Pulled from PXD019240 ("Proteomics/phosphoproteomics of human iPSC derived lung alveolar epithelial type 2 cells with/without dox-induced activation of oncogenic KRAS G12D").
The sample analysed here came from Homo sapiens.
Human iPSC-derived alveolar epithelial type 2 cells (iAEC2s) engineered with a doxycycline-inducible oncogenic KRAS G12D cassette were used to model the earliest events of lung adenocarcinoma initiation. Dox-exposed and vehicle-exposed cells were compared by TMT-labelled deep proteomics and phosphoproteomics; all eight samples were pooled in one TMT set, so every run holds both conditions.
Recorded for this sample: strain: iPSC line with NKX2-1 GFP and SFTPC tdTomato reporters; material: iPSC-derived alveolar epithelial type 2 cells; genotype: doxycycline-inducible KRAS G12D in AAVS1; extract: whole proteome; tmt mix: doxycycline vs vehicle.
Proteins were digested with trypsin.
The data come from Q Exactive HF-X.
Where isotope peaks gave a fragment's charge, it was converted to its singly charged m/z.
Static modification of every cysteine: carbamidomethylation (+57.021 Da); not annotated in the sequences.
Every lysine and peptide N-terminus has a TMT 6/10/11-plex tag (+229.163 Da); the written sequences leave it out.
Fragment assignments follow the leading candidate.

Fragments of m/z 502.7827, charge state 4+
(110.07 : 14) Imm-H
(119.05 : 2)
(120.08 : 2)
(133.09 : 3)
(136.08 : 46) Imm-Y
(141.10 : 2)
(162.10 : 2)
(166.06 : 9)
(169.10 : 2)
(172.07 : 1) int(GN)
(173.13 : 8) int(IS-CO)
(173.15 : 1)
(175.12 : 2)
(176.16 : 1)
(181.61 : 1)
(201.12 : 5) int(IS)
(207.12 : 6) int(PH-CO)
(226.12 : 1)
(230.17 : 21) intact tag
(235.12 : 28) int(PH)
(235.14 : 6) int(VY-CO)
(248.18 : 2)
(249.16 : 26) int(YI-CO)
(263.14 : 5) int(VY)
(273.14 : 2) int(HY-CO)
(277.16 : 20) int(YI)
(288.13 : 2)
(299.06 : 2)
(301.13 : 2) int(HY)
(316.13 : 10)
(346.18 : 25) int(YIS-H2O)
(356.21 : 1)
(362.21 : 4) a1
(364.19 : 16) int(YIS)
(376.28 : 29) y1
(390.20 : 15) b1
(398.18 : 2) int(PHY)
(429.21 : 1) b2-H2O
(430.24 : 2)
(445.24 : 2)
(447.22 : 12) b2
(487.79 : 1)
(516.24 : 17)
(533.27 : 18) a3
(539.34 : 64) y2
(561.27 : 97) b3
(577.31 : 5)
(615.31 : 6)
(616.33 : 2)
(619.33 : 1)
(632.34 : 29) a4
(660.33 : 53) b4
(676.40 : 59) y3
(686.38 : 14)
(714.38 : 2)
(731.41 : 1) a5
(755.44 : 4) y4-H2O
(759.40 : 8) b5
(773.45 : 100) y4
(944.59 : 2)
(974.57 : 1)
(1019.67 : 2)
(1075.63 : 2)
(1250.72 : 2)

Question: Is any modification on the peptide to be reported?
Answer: No modification to report.

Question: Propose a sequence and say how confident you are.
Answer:
#1 CGNVVYISIPHYK - firm

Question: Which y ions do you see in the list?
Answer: y1, y2, y3 and y4.